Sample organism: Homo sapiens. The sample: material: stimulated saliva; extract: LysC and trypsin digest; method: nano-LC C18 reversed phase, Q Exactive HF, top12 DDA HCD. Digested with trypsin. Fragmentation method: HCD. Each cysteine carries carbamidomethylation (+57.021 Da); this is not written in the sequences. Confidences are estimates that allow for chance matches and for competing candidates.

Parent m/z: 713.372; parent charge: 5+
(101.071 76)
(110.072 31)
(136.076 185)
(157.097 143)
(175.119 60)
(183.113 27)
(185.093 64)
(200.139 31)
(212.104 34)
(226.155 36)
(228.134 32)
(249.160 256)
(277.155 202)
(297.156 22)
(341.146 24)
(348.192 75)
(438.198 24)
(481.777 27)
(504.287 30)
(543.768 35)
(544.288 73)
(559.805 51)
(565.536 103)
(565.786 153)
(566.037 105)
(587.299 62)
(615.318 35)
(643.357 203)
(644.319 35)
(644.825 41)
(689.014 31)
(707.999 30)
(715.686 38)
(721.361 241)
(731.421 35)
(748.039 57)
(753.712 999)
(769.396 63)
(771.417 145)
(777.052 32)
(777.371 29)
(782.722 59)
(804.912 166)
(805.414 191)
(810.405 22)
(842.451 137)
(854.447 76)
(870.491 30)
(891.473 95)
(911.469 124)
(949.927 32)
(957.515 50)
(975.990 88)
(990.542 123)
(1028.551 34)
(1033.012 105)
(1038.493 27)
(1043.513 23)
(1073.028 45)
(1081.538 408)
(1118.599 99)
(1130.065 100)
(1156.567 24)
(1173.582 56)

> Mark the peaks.
175.119: y1; 587.299: y8^2; 644.319: y9^2; 769.396: y11^2; 804.912: y12^2; 854.447: y13^2; 911.469: y14^2; 975.990: y15^2; 1033.012: y16^2; 689.014: y16^3; 1081.538: y17^2; 721.361: y17^3; 1130.065: y18^2; 753.712: y18^3; 782.722: y19^3; 277.155: b2; 348.192: b3; 891.473: b9; 990.542: b10; 1118.599: b11; 559.805: b11^2; 1156.567: y8-NH3; 1073.028: y17-NH3^2; 249.160: a2; 157.097: GV internal; 185.093: SP internal; 200.139: VQ-CO internal; 212.104: PN internal; 226.155: PK internal; 228.134: VQ internal; 341.146: PNE internal; 438.198: PPNE internal; 544.288: PKGFGG internal; 101.071: imm. Q; 110.072: imm. H; 136.076: imm. Y; 644.825: y9^2 M+1; 805.414: y12^2 M+1

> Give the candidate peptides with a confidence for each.
- YLAPKGFGGVQVSPPNENVAIHNPFRPWWER	very strong

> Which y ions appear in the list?
y1, y8, y9, y11, y12, y13, y14, y15, y16, y17, y18 and y19.

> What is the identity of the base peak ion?
The ion observed at m/z 753.712 is y18^3. It represents the last 18 residues (PPNENVAIHNPFRPWWER), charge 3+.

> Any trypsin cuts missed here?
Missed sites: 1, after K5.

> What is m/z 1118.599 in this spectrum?
Identity of m/z 1118.599: b11 - the first 11 residues (YLAPKGFGGVQ), charge 1+.